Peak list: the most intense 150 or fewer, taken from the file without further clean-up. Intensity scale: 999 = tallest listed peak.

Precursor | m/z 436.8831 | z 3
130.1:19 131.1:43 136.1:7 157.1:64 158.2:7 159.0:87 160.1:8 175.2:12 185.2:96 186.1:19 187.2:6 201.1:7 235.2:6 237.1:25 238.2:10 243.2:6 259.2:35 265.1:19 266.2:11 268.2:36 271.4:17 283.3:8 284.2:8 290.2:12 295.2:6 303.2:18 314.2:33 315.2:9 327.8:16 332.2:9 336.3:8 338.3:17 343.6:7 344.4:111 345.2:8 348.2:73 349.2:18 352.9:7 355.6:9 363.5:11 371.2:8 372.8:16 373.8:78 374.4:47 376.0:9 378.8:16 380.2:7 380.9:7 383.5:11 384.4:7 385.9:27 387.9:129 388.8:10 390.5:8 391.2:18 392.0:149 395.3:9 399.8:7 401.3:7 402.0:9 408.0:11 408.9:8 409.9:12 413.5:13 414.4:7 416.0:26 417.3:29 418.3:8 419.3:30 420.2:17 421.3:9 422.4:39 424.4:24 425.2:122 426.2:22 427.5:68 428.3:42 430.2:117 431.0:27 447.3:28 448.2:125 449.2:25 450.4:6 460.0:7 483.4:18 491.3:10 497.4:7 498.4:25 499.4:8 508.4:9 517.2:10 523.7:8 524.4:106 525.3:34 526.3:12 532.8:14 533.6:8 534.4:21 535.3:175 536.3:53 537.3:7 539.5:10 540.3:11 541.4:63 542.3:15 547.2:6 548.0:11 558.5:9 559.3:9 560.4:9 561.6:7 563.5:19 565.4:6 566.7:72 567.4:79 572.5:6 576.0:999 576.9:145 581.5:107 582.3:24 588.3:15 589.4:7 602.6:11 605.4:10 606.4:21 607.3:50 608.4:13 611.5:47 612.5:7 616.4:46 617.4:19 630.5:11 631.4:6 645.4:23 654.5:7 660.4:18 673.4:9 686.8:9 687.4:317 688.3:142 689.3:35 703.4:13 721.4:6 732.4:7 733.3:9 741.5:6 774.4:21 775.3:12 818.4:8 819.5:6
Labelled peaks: 448.2 -> y4, 535.3 -> y5, 576.0 -> y10^2, 611.5 -> y11^2, 344.4 -> b4, 774.4 -> b7, 387.9 -> b7^2, 157.1 -> y1-18, 430.2 -> y4-18, 131.1 -> a2, 431.0 -> y4-18 M+1, 449.2 -> y4 M+1, 536.3 -> y5 M+1, 775.3 -> b7 M+1
Ranked matches: {"SAGKFPWSGTDR": 0.99}
Formula: C58H85N17O18
Theoretical neutral mass: 1307.6258 Da
Precursor error: +1.2 ppm
Explained intensity: 36%
Bond coverage: 5 of 11
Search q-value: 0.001
Source protein: Eukaryotic translation initiation factor 2 subunit beta (CHLRE_12g531550v5, A0A2K3D4U8)
Position in protein: 106-117
Species: Chlamydomonas reinhardtii

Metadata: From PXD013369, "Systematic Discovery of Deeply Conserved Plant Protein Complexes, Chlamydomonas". Organism: Chlamydomonas reinhardtii. Conditions of this sample: run type: fraction series; strain: UTEX 2337 (cell wall-less); material: whole cells; extract: nuclear extract (CelLytic PN kit); method: size exclusion fractionation (BioSep-SEC-s4000), Orbitrap Fusion; fraction: 27. Digestion of the proteins employed trypsin. Fragment m/z values are accurate only to about 0.5.